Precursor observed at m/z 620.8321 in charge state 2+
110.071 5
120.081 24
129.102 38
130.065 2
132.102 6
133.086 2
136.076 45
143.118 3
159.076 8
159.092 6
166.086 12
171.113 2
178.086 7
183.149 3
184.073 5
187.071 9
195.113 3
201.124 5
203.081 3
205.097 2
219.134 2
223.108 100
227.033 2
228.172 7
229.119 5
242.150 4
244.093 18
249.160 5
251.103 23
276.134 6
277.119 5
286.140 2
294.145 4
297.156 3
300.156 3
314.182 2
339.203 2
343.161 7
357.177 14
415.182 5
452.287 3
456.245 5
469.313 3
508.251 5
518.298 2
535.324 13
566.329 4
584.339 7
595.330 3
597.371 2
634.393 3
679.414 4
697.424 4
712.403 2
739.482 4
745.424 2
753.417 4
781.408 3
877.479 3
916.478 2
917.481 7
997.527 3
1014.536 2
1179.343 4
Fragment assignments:
a2	223.108
imm Y	136.076
imm F	120.081
b2	251.103
int DQ	244.093
int LDQ	357.177
y4	535.324
y1	166.086
int VK	228.172
int DQV	343.161
y2-H2O	276.134
int LD	229.119
int LD-CO	201.124
int LDQV	456.245
y2-NH3	277.119
int LQ	242.150
y2	294.145
y7	877.479
int QVKL	469.313
y5	634.393
y4-NH3	518.298
y6-NH3	745.424
Interpretation: SYLDQVKLQF, 99%
Chemical formula: C58H89N13O17; Share of listed intensity explained: 61%; Backbone bonds with an ion: 6 of 9; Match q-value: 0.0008; Protein: Paired amphipathic helix protein Sin3a (SIN3A, Q96ST3); Precursor neutral mass: 1239.650 Da; Order not shown by the fragments: S1-Y2, D4-Q5, K7-L8

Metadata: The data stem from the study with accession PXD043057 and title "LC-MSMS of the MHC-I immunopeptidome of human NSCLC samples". The biological material was derived from Homo sapiens. Data were acquired on peptides that had not been treated with a protease. The instrument was orbitrap.